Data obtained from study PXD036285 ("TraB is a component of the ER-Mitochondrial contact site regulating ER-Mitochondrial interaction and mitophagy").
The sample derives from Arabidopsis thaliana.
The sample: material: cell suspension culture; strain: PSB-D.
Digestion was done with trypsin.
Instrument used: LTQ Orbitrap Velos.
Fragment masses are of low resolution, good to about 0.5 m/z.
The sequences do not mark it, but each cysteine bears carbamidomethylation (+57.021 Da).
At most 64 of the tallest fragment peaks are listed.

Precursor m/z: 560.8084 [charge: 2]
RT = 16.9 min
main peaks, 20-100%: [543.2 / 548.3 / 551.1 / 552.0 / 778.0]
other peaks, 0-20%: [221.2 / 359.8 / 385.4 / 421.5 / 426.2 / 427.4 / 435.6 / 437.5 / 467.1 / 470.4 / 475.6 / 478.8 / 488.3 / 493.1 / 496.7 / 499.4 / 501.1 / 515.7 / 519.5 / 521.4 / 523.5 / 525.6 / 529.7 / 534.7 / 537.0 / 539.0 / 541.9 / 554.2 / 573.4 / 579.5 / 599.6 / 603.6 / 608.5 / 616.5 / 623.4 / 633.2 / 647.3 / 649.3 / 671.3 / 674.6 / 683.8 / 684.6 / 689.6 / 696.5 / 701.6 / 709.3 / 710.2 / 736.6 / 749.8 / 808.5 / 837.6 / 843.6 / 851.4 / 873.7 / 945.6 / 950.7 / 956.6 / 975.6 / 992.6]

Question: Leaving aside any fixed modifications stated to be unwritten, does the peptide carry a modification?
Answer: No reportable modification.

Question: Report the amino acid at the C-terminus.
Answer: Lysine [K].

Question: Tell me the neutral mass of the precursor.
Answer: 1119.602 Da, obtained as 2 × (m/z − 1.00728).

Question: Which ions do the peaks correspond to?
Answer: 552.0: precursor-H2O++, 736.6: y6 or b7, 475.6: y8++, 851.4: y7, 956.6: b9-H2O, 623.4: b6, 837.6: b8

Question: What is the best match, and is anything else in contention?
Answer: GIVDHTITHK
Reliability: high
Alternatives: none

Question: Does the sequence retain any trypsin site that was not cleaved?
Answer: Count: 0.

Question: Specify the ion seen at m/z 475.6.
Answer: The ion y8++ gives the peak at m/z 475.6; it corresponds to the last 8 residues (VDHTITHK), charge 2+.